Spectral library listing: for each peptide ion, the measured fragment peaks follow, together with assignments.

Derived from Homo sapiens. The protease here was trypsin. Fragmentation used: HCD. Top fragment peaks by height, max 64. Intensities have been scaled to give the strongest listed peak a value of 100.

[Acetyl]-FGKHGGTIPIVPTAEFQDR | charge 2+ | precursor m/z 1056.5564
1601.8424: 19.9 (y(15) isotope) | 1600.8419: 14.8 (y(15)) | 1544.8151: 8.9 (y(14) isotope) | 1543.8152: 7.8 (y(14)) | 1487.8079: 4.7 (y(13) isotope) | 1486.7959: 3.4 (y(13)) | 1386.7457: 10.5 (y(12) isotope) | 1385.7378: 8.1 (y(12))
1273.6677: 100.0 (y(11) isotope) | 1272.6649: 98.7 (y(11)) | 1211.5604: 3.7 | 1209.5701: 11.7 | 1149.6449: 20.0 (b(11)) | 1120.5234: 4.0 | 1098.5525: 4.9 | 1062.5269: 14.0 (y(9))
1050.5802: 10.9 (b(10)) | 1048.0500: 23.5 | 1047.5513: 8.6 (precursor-H2O²⁺) | 1039.5256: 4.1 | 963.4573: 71.4 (y(8)) | 946.4348: 3.8 (y(8)-NH3) | 944.4976: 11.1 | 937.4965: 3.4 (b(9))
869.9546: 17.0 (y(16)²⁺ isotope) | 869.4565: 11.6 (y(16)²⁺) | 860.9514: 5.6 | 840.4402: 51.5 (b(8)) | 822.4299: 42.8 (b(8)-H2O) | 812.4457: 11.8 (a(8)) | 796.4156: 7.8 | 794.4357: 6.4
768.4151: 4.0 | 727.3570: 23.0 (b(7)) | 709.3458: 22.3 (b(7)-H2O) | 699.3625: 3.7 (a(7)) | 683.3310: 4.5 | 626.3073: 9.3 (b(6)) | 594.3327: 4.1 | 577.3076: 3.6
569.2871: 15.1 (b(5)) | 565.2768: 11.3 (y(4)) | 541.2908: 3.6 (a(5)) | 512.2639: 21.7 (b(4)) | 484.2690: 20.7 (a(4)) | 481.2535: 4.6 | 480.2439: 6.3 | 466.2431: 10.8
463.2239: 4.1 | 448.2329: 10.5 | 438.2506: 3.8 | 375.2056: 24.6 (b(3)) | 353.1603: 4.6 (int. HGGT) | 335.1475: 8.9 | 333.1792: 4.8 | 308.1739: 4.2
280.1795: 3.8 | 222.1266: 4.0 | 195.0896: 6.4 (int. HG) | 175.1199: 28.6 (y(1)) | 129.1035: 4.2 | 126.0924: 9.2 | 120.0816: 7.7 (immonium F) | 110.0723: 20.5 (immonium H)
Estimated confidence: very high

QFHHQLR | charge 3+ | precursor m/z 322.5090
553.3235: 21.7 (y(4)) | 536.2971: 3.2 (y(4)-NH3) | 518.2873: 3.3 | 505.2320: 3.8 | 473.2866: 6.1 | 416.2635: 27.5 (y(3)) | 399.2373: 12.7 (y(3)-NH3) | 398.2541: 4.3 (y(3)-H2O)
396.1672: 7.6 (b(3)-NH3) | 395.1844: 11.0 (b(3)-H2O) | 368.1738: 4.9 | 353.6689: 7.1 | 345.6956: 17.1 (y(5)²⁺) | 337.1816: 5.2 (y(5)-NH3²⁺) | 328.1761: 3.0 | 316.8340: 22.2 (precursor-NH3³⁺)
316.5053: 13.0 (precursor-H2O³⁺) | 311.1578: 19.8 | 310.8300: 6.0 | 306.1205: 3.3 | 298.1521: 4.1 | 288.2045: 18.7 (y(2)) | 285.1363: 6.0 (int. FH) | 277.1655: 28.1 (y(4)²⁺)
275.6313: 3.4 (b(4)²⁺) | 275.1253: 6.9 (int. HH) | 274.1488: 3.2 | 272.1731: 14.2 | 271.1770: 2.9 (y(2)-NH3) | 269.6418: 4.4 | 267.1175: 6.5 (b(4)-NH3²⁺) | 266.1245: 3.5 (int. HQ)
259.6468: 21.2 | 258.1571: 5.3 | 258.1253: 12.6 (b(2)-H2O) | 258.0995: 4.0 | 253.1201: 15.7 | 252.6282: 2.9 | 249.0998: 3.1 | 247.1317: 3.8 (int. HH-CO)
231.1140: 19.9 | 230.7993: 4.8 (y(5)³⁺) | 230.1299: 7.5 | 225.1237: 11.9 | 200.1214: 3.3 (y(3)-NH3²⁺) | 199.6305: 4.9 | 197.1296: 14.4 | 195.0897: 3.4
186.0922: 4.6 | 184.0985: 6.6 | 175.1200: 39.1 (y(1)) | 158.0933: 10.6 (y(1)-NH3) | 147.1136: 3.1 | 143.1187: 4.8 | 138.0670: 4.1 | 136.0767: 3.4
129.1033: 6.8 | 129.0668: 4.5 | 120.0817: 25.5 (immonium F) | 116.0715: 4.0 | 115.0875: 4.0 | 112.0879: 4.8 (immonium R-NH3) | 110.0723: 100.0 (immonium H) | 101.0719: 9.3 (a(1))
Estimated confidence: very high

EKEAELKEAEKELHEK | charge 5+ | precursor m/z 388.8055
655.3430: 12.5 (y(5)) | 620.8318: 6.5 (y(10)²⁺) | 593.3633: 6.7 | 569.2587: 8.3 (b(5)-H2O) | 565.3652: 6.6 | 556.7815: 11.1 (y(9)²⁺) | 547.7745: 8.1 (y(9)-H2O²⁺) | 526.2971: 9.3 (y(4))
494.2926: 8.5 | 493.2891: 8.2 | 492.2618: 7.2 (y(8)²⁺) | 488.9278: 13.4 | 483.2577: 6.3 (y(8)-H2O²⁺) | 469.2962: 100.0 | 468.2936: 99.8 | 451.9185: 14.7 (y(11)³⁺)
449.2304: 6.3 | 440.2127: 18.2 (b(4)-H2O) | 417.2188: 7.6 | 416.9669: 9.9 | 414.2197: 13.8 (y(10)³⁺) | 413.2153: 10.0 (y(3)) | 408.5478: 11.9 | 396.2369: 18.6
392.2217: 8.5 (y(6)²⁺) | 385.8042: 14.3 (precursor-NH3⁵⁺ 2nd isotope) | 385.6041: 42.6 (precursor-NH3⁵⁺ isotope) | 385.4037: 81.9 (precursor-NH3⁵⁺) | 385.2035: 76.0 (precursor-H2O⁵⁺) | 382.2031: 6.4 | 382.0020: 14.9 | 381.8015: 35.2
381.6013: 28.1 | 378.2014: 7.6 | 373.0903: 7.6 | 371.2291: 12.4 (int. ELK) | 371.1018: 27.1 | 369.1765: 19.1 (b(3)-H2O) | 366.9475: 7.3 | 357.0678: 20.8
355.0700: 97.0 | 351.1658: 14.0 | 339.4402: 10.0 | 339.1901: 22.2 | 332.1733: 15.6 | 331.6731: 12.8 | 328.5103: 6.5 (y(8)³⁺) | 319.1685: 10.2 (y(5)-H2O²⁺)
285.0101: 9.8 | 283.1860: 67.6 | 282.6845: 56.5 | 276.1543: 8.6 (y(2)) | 272.1716: 31.2 | 263.6532: 7.7 (y(4)²⁺) | 258.1449: 13.5 (b(2)) | 256.1444: 7.5
255.1450: 13.3 | 247.1478: 18.3 | 240.1344: 25.1 (b(2)-H2O) | 234.6503: 14.1 | 233.1504: 37.9 | 222.1240: 8.1 | 197.1289: 6.7 | 195.1128: 8.9
Estimated confidence: very high

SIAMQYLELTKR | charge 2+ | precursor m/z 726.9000
1252.6746: 43.8 (y(10)) | 1181.6417: 26.1 (y(9)) | 1050.5959: 69.3 (y(8)) | 1033.5731: 22.3 (y(8)-NH3) | 963.4252: 5.8 | 922.5366: 85.9 (y(7)) | 874.4240: 6.6 | 759.4731: 50.9 (y(6))
737.3586: 8.8 | 693.3143: 8.6 | 646.3870: 38.9 (y(5)) | 626.8384: 37.6 (y(10)²⁺) | 595.2448: 5.1 | 591.8230: 21.8 (y(9)²⁺ isotope) | 591.3201: 21.2 (y(9)²⁺) | 525.7971: 4.9 (y(8)²⁺)
517.3502: 15.6 (y(4)) | 517.2858: 7.7 (y(8)-NH3²⁺) | 516.7964: 8.5 (y(8)-H2O²⁺) | 507.2229: 6.8 | 499.4154: 5.2 | 489.2103: 17.6 | 479.2286: 16.1 | 475.2202: 20.4
471.2128: 55.6 | 462.2018: 4.6 | 461.2209: 4.8 | 453.1984: 7.9 | 447.2239: 6.4 | 404.2627: 6.6 (y(3)) | 403.1989: 5.5 (b(4)) | 382.1641: 24.2
376.1517: 59.3 | 336.1602: 4.9 | 331.1446: 16.7 (int. AMQ) | 326.1458: 19.0 | 303.2136: 5.7 (y(2)) | 279.0979: 5.8 | 277.1191: 5.0 | 272.1606: 74.0 (b(3))
261.1251: 6.7 | 260.1072: 9.7 (int. MQ) | 253.1181: 35.5 | 244.1657: 8.5 (a(3)) | 243.0808: 3.9 | 233.1283: 8.2 | 219.1011: 72.5 | 213.0874: 3.5
203.0848: 5.1 (int. AM) | 201.1237: 70.7 (b(2)) | 191.1061: 6.5 | 187.0709: 5.5 | 175.1194: 24.4 (y(1)) | 175.0899: 4.0 (int. AM-CO) | 173.1288: 100.0 (a(2)) | 159.0763: 6.2
147.1136: 6.7 | 136.0760: 91.0 (immonium Y) | 129.1028: 23.9 | 128.1072: 5.2 | 127.0873: 6.8 | 120.0813: 9.6 | 119.0502: 3.8 | 110.0720: 10.5
Estimated confidence: very high

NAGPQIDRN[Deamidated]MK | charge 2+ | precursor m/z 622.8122
1081.4937: 11.3 | 1059.5272: 26.9 (y(9)) | 1002.5080: 24.9 (y(8)) | 997.5125: 14.9 | 985.4727: 8.5 | 967.4651: 49.3 (b(9)) | 950.4354: 11.6 (b(9)-NH3) | 906.4757: 14.3
905.4482: 8.7 (y(7)) | 853.4231: 9.8 | 782.3867: 35.0 | 780.4023: 40.8 | 779.3683: 16.1 | 777.3961: 22.2 (y(6)) | 725.3607: 16.3 (int. PQIDRN[Deamidated]) | 708.3294: 11.9
664.3127: 16.7 (y(5)) | 614.2977: 14.5 (precursor-NH3²⁺) | 606.8133: 11.0 | 605.2982: 13.9 | 604.3149: 10.7 | 570.7801: 11.3 | 565.7919: 13.1 (y(10)²⁺) | 549.2849: 22.7 (y(4))
548.2711: 8.6 | 541.2551: 13.3 | 530.2693: 42.1 (y(9)²⁺) | 521.2621: 10.8 (y(9)-H2O²⁺) | 501.7577: 35.8 (y(8)²⁺) | 393.1842: 9.1 (y(3)) | 390.7062: 22.8 | 332.1945: 13.9
283.1422: 10.0 (int. GPQ) | 278.1550: 100.0 (y(2)) | 272.1372: 16.7 (int. DR) | 266.1265: 21.3 | 260.1442: 10.0 (y(2)-H2O) | 251.1513: 13.1 | 249.0992: 20.7 | 243.1107: 8.7 (b(3))
226.1196: 20.2 (int. PQ) | 226.0845: 11.3 (b(3)-NH3) | 201.1247: 10.2 | 195.0893: 9.4 | 192.1025: 8.5 | 186.0884: 72.4 (b(2)) | 175.1201: 37.6 | 173.1295: 8.7
169.0614: 19.2 (b(2)-NH3) | 158.0934: 45.5 (a(2)) | 155.0936: 16.1 | 147.1136: 61.6 (y(1)) | 141.0664: 16.3 | 136.0765: 56.5 | 130.0873: 36.0 (y(1)-NH3) | 129.1031: 74.4 (y(1)-H2O)
129.0664: 9.2 (int. AG) | 127.0875: 8.9 | 115.0874: 12.7 | 113.0717: 10.0 | 111.0561: 14.4 | 110.0722: 83.7 | 104.0536: 10.9 (immonium M) | 101.0719: 22.2 (immonium Q)
Estimated confidence: very high